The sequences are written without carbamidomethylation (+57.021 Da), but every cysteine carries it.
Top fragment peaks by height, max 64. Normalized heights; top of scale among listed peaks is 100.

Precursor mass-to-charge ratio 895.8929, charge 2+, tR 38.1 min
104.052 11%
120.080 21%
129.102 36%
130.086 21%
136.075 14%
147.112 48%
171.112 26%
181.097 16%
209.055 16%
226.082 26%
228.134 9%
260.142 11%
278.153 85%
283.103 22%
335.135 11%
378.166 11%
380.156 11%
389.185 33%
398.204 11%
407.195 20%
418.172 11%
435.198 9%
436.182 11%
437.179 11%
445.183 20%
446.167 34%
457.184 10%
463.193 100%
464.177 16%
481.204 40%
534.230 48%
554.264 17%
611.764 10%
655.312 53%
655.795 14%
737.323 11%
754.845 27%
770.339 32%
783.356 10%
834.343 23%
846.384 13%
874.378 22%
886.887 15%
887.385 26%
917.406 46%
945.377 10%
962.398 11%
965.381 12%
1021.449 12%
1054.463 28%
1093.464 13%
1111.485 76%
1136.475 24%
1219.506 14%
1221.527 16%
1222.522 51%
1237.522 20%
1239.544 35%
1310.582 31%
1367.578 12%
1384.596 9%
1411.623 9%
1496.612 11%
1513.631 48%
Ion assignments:
147.112,y1
278.153,y2
407.195,y3
554.264,y4
655.312,y5
770.339,y6
917.406,y7
1054.463,y8
1111.485,y9
1239.544,y10
1310.582,y11
655.795,y11++
1411.623,y12
754.845,y13++
783.356,y14++
226.082,b2
283.103,b3
380.156,b4
481.204,b5
737.323,b8
874.378,b9
1021.449,b10
1136.475,b11
1237.522,b12
1384.596,b13
1513.631,b14
129.102,y1-H2O
130.086,y1-NH3
260.142,y2-H2O
389.185,y3-H2O
1221.527,y10-H2O
1222.522,y10-NH3
611.764,y10-NH3++
209.055,b2-NH3
463.193,b5-H2O
464.177,b5-NH3
534.230,b6-H2O
1219.506,b12-H2O
1496.612,b14-NH3
846.384,a9
886.887,precursor-H2O++
887.385,precursor-NH3++
378.166,internal-TFE
398.204,internal-PTAQ
457.184,internal-GHFD
104.052,imm M
120.080,imm F
Candidates, best first:
1. (pyro)-QNGPTAQGHFDTFEMK (0.99)
Monoisotopic mass: 1789.7730 Da; Precursor mass error: -1.0 ppm; Cleavages seen: 14 of 15; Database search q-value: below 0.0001; Observed mass: 1789.771 Da

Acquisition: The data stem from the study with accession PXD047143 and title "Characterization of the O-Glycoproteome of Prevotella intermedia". Derived from Prevotella intermedia ATCC 25611 = DSM 20706. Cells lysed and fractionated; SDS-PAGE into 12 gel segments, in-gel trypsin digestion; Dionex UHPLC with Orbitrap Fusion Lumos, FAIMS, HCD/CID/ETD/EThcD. Sample conditions: strain: ATCC 25611. The protease here was trypsin. Spectra from Orbitrap Fusion Lumos.